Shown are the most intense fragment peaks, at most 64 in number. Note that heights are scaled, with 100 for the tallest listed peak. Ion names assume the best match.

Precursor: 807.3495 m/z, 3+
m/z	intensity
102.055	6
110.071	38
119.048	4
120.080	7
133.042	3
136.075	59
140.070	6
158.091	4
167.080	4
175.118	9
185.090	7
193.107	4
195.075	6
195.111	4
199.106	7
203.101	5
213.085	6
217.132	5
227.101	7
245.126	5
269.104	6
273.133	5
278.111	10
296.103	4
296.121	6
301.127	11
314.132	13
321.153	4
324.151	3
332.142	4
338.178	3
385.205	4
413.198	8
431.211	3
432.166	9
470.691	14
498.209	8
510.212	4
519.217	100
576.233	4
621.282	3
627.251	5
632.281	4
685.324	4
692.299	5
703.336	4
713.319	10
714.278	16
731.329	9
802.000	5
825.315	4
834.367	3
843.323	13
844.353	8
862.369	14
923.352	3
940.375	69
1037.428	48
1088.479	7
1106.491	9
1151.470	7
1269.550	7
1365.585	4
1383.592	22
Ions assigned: 175.118 is y1 +R | 338.178 is y2 +Y | 498.209 is y3 +C(+57.02) | 627.251 is y4 +E | 314.132 is y4++ | 714.278 is y5 +S | 843.323 is y6 +E | 940.375 is y7 +P | 470.691 is y7++ | 1037.428 is y8 +P | 519.217 is y8++ | 1151.470 is y9 +N | 576.233 is y9++ | 332.142 is b3 +ETT | 431.211 is b4 +V | 731.329 is b6 +YH | 862.369 is b7 +M | 1106.491 is b9 +PF | 1269.550 is b10 +Y | 1383.592 is b11 +N | 692.299 is b11++ | 158.091 is y1-NH3 | 321.153 is y2-NH3 | 825.315 is y6-H2O | 923.352 is y7-NH3 | 510.212 is y8-H2O++ | 213.085 is b2-H2O | 413.198 is b4-H2O | 713.319 is b6-H2O | 844.353 is b7-H2O | 1088.479 is b9-H2O | 1365.585 is b11-H2O | 102.055 is a1 | 203.101 is a2 | 703.336 is a6 | 195.111 is int PP | 199.106 is int PE-CO | 217.132 is int PF-CO | 227.101 is int PE | 245.126 is int PF | 269.104 is int HM | 273.133 is int YH-CO | 278.111 is int YN | 301.127 is int YH | 324.151 is int PPE | 432.166 is int YHM | 110.071 is imm H | 120.080 is imm F | 133.042 is imm C(cam) | 136.075 is imm Y
Peptide: ETTVYHMPFYNPPESEC(+57.02)YR
Match probability: 0.99
Lower-ranked matches: none close
PTMs: carbamidomethylation on C17
Formula: C108H150N26O34S2
Calculated monoisotopic mass: 2419.0249 Da
Intensity explained: 91%
Neutral mass: 2419.027 Da
Residues whose order the peaks leave open: E1-T3, Y5-H6, P8-F9

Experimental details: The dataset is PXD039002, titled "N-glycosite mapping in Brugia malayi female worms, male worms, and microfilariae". Sample species: Brugia malayi. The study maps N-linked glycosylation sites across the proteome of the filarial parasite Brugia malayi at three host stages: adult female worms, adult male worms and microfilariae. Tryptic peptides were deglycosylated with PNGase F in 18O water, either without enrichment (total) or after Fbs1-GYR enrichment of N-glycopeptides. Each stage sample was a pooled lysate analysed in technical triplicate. The sample: material: whole worms; time: adult male; treatment: PNGase F deglycosylation in 18O water; extract: total tryptic peptides (no enrichment). Enzyme: trypsin. Instrument: Q Exactive.